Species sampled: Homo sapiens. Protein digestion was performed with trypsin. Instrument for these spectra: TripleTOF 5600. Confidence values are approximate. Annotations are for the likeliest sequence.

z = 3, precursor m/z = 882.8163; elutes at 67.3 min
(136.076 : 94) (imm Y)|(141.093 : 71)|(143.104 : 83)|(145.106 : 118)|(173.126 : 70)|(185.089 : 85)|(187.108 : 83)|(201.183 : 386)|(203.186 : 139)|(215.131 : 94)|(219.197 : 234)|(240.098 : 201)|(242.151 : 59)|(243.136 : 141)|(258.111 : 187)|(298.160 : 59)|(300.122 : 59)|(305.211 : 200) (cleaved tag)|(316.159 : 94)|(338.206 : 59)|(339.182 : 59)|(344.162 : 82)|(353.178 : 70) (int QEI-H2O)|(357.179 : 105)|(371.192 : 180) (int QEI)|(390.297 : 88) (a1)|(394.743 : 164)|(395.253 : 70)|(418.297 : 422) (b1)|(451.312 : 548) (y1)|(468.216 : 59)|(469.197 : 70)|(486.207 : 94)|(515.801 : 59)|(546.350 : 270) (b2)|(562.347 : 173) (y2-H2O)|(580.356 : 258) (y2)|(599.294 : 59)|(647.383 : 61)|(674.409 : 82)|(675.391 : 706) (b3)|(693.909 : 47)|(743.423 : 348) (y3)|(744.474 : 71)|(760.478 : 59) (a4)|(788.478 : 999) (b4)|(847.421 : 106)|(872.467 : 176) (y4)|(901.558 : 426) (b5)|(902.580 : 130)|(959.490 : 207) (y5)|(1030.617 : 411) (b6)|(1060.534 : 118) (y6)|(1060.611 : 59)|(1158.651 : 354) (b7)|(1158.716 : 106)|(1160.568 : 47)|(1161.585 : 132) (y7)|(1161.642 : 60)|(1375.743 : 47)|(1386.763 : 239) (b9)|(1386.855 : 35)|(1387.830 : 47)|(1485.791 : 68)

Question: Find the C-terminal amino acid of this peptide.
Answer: Lysine, symbol K.

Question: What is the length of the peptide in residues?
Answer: Residues: 17.

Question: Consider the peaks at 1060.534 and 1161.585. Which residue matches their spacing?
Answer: The two peaks differ by 101.051; this matches threonine (T), residue mass 101.048.

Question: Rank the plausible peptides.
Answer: (+304.21)-IQEIIEQLDVTTSEYEK(+304.21) (confidence 99%)